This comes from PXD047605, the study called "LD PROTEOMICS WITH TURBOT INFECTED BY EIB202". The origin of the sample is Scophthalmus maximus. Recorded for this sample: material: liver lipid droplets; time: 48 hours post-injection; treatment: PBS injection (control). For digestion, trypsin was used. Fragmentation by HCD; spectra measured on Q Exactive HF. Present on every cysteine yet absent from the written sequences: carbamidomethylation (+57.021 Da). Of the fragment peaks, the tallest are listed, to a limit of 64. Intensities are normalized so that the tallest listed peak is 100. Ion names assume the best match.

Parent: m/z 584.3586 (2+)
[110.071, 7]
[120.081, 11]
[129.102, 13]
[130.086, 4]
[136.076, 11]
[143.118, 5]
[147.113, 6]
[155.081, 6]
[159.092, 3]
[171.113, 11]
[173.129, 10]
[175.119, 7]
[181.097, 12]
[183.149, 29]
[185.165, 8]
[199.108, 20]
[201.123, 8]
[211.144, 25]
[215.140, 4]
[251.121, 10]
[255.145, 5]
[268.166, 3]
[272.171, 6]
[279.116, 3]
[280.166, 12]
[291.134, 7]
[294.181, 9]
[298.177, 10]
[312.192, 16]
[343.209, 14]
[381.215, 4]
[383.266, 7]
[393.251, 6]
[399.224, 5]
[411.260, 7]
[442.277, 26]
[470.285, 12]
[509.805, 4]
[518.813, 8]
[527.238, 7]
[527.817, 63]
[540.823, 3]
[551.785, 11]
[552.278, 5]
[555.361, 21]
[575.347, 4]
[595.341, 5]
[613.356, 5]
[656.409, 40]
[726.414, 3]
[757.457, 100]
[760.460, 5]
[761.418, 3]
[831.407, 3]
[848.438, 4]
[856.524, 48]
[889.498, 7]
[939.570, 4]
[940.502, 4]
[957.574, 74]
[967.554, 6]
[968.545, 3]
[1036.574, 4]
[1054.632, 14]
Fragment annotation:
  175.12 y1 +R
  272.17 y2 +P
  343.21 y3 +A
  442.28 y4 +V
  555.36 y5 +I
  656.41 y6 +T
  757.46 y7 +T
  856.52 y8 +V
  957.57 y9 +T
  1054.63 y10 +P
  527.82 y10++
  211.14 b2 +LP
  312.19 b3 +T
  411.26 b4 +V
  613.36 b6 +TT
  255.15 y2-NH3
  939.57 y9-H2O
  470.29 y9-H2O++
  518.81 y10-H2O++
  294.18 b3-H2O
  393.25 b4-H2O
  595.34 b6-H2O
  183.15 a2
  383.27 a4
  575.35 parent-H2O++
  143.12 internal VA-CO
  171.11 internal VA
  173.13 internal TV-CO
  181.10 internal PT-H2O
  199.11 internal PT
  201.12 internal TV
  215.14 internal TI
  268.17 internal VAP
  280.17 internal PTV-H2O
  298.18 internal PTV
  399.22 internal PTVT
Peptide candidates: {"LPTVTTIVAPR": "high"}
Mods: none
Elemental formula: C53H94N14O15
Calculated monoisotopic mass: 1166.7023 Da
Error: +0.3 ppm
Matched intensity: 80%
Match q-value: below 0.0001